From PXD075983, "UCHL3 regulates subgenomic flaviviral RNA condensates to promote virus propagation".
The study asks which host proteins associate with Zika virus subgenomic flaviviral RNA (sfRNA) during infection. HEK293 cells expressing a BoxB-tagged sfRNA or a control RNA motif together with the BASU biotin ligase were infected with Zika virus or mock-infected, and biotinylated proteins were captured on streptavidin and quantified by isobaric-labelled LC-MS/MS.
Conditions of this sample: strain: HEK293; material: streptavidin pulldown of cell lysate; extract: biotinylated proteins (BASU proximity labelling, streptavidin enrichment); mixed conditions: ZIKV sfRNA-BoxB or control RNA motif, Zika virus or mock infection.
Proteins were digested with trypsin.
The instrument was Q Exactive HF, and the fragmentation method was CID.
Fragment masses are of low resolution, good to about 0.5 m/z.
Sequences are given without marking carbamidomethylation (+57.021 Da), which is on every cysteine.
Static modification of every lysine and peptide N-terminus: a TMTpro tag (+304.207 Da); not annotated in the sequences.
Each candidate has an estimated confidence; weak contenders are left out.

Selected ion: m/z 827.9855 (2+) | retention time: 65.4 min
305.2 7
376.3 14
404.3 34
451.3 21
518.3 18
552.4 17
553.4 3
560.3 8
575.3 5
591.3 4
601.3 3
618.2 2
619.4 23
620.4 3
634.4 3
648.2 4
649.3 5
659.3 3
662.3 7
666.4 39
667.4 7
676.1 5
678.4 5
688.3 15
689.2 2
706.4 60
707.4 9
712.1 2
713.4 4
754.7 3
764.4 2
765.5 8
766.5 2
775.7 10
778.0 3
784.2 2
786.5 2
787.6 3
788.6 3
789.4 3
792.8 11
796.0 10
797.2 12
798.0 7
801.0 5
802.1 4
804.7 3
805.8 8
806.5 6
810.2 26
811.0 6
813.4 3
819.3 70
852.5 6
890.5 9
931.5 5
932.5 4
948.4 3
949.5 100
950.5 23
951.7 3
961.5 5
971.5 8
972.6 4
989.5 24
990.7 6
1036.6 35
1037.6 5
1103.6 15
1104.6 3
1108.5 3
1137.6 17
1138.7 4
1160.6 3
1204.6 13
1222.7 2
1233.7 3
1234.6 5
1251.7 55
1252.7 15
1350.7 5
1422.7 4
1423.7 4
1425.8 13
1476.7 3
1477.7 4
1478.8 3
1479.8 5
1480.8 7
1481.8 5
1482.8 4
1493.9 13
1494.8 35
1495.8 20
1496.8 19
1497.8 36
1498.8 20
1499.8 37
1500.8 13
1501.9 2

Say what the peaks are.
a1	376.3
b1	404.3
y1	451.3
b2	518.3
y2	552.4
y2 isotope	553.4
y8-H2O 2+	560.3
a3	591.3
b3-H2O	601.3
b3	619.4
b3 isotope	620.4
y3-NH3	649.3
y3	666.4
y3 isotope	667.4
a4	678.4
b4-H2O	688.3
b4-H2O isotope	689.2
b4	706.4
b4 isotope	707.4
y4	765.5
y4 isotope	766.5
b5-NH3	786.5
precursor-H2O 2+	819.3
y5	852.5
b6	890.5
y6-H2O	931.5
y6	949.5
y6 isotope	950.5
a7	961.5
b7-H2O	971.5
b7	989.5
b7 isotope	990.7
y7	1036.6
y7 isotope	1037.6
b8	1103.6
b8 isotope	1104.6
y8	1137.6
y8 isotope	1138.7
b9	1204.6
y9-H2O	1233.7
y9-NH3	1234.6
y9	1251.7
y9 isotope	1252.7

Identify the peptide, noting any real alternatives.
#1 VNTSPSVNTK - 0.99